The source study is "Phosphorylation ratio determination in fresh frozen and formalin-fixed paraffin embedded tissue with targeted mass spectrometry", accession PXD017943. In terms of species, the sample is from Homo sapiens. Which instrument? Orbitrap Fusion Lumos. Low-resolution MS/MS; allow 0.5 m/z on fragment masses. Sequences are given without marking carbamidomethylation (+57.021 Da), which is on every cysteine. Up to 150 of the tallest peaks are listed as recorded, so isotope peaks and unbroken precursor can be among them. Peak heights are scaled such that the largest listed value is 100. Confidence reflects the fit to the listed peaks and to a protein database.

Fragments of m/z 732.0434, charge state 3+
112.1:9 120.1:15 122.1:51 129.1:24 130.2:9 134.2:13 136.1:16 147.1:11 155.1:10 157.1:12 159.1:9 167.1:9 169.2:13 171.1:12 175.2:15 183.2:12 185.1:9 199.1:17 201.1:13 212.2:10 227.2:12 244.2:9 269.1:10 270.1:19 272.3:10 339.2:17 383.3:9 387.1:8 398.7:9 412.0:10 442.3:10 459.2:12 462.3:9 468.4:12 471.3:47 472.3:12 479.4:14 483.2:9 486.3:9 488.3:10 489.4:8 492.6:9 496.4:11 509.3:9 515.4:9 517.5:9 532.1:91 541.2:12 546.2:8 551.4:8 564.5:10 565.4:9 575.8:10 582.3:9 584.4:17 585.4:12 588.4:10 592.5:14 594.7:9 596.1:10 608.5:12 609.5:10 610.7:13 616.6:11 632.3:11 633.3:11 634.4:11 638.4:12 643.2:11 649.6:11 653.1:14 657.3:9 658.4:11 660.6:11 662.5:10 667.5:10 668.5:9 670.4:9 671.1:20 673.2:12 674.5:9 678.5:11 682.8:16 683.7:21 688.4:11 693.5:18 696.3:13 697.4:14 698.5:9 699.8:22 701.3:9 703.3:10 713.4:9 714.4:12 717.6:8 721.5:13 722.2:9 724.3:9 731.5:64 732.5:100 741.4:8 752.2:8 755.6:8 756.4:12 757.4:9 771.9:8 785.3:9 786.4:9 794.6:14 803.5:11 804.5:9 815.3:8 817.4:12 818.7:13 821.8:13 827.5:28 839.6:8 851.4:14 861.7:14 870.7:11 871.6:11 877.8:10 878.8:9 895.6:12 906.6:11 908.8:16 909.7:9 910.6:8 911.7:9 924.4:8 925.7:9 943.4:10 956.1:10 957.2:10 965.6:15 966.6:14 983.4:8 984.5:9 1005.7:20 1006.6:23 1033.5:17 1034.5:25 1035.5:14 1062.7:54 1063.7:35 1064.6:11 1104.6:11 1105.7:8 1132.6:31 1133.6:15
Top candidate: RLS(ph)PPGGSGSGVPGGGPLLPAAGR, probability 0.90 or RLSPPGGS(ph)GSGVPGGGPLLPAAGR, probability 0.05
Same sequence; the site is what is uncertain.
Molecular formula: C91H153N30O31P; Mass error: +1.3 ppm; Backbone bonds with an ion: 9 of 23; Order not shown by the fragments: R1-G6, G7-G11, P20-G23
Assignments under the best match:
ion	m/z
y1	175.2
y5	471.3
y5+i	472.3
y12^2	532.1
y6	584.4
b6	688.4
y7	697.4
y8	794.6
y11	965.6
b11	1033.5
y12	1062.7
y12+i	1063.7
b12	1132.6
b12+i	1133.6